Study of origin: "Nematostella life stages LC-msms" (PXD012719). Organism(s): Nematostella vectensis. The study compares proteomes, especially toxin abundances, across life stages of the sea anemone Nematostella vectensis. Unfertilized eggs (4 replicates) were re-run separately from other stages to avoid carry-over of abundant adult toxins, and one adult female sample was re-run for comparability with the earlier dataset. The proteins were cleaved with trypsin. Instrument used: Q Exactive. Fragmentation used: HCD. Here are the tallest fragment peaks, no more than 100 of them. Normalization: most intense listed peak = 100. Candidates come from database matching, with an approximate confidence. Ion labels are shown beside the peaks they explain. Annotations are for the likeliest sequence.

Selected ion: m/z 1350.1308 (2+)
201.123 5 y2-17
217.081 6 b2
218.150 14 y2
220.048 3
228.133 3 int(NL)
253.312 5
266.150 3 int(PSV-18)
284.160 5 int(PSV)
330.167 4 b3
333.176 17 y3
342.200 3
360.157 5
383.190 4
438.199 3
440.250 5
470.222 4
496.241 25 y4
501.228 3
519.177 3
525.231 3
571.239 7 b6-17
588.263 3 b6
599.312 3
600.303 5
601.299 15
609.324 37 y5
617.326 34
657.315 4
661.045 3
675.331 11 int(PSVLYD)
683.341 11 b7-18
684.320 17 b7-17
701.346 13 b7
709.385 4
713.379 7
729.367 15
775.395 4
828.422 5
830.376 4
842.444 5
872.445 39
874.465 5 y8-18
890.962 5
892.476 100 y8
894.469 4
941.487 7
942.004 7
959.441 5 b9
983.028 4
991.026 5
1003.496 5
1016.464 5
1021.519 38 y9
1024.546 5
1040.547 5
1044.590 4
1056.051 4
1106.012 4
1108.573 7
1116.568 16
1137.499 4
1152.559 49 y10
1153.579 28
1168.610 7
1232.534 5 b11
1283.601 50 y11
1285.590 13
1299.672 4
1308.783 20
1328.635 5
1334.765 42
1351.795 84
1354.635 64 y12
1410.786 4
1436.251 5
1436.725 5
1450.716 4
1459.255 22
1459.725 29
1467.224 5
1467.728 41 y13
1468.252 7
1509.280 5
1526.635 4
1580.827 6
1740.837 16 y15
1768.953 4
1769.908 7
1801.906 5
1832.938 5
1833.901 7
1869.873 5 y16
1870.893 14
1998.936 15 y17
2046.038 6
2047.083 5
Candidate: SELSGNLEEC[Carbamidomethyl]LLAMMEPSVLYDAK
Probability correct: 0.99
PTMs: carbamidomethylation on C10
Monoisotopic mass: 2698.2540 Da
Mass error: -2.6 ppm
Intensity explained: 48%
Cleavages seen: 16 of 23
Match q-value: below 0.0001